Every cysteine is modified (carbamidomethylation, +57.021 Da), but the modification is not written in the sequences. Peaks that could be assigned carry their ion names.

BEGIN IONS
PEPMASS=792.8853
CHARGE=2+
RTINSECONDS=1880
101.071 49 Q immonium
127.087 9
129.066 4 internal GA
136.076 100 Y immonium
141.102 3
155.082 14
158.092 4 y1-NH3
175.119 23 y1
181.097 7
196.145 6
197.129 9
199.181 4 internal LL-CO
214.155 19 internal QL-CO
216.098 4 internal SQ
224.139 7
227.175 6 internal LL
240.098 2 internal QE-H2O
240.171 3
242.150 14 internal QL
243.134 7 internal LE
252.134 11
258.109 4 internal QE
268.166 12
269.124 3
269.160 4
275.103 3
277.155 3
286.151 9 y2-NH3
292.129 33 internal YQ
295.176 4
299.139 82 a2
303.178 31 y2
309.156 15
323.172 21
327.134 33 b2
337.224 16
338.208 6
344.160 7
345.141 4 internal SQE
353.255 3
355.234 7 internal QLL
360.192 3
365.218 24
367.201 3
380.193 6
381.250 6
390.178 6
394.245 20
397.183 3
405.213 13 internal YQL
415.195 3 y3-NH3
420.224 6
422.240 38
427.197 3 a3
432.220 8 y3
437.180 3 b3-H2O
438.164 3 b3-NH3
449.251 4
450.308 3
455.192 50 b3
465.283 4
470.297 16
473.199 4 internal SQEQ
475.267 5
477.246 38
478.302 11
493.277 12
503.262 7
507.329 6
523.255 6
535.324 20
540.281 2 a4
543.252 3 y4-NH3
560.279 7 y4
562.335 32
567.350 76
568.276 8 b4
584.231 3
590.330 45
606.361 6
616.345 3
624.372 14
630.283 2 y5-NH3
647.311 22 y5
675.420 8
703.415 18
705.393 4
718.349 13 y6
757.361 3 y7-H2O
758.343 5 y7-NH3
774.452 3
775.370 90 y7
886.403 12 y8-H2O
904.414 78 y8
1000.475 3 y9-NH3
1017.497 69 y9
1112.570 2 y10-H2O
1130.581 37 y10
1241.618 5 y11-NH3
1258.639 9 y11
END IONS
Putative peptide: YYQLLEGASQEQR
How sure: high
Competing matches: none close
Modified residues: none; Chemical formula: C69H105N19O24; Intensity explained: 59%; Cleavages seen: 11 of 12; Protein: Unconventional myosin-If (MYO1F, O00160); Organism: Homo sapiens; Precursor neutral mass: 1583.756 Da; Residues whose order the peaks leave open: none

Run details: Source species: Homo sapiens. Conditions of this sample: clinical group: histologically normal; time: adult; material: monocytes; extract: basic reversed-phase peptide fractionation; method: basic reversed-phase fractionation, LTQ Orbitrap Velos; fraction: 09. Ions fragmented via HCD.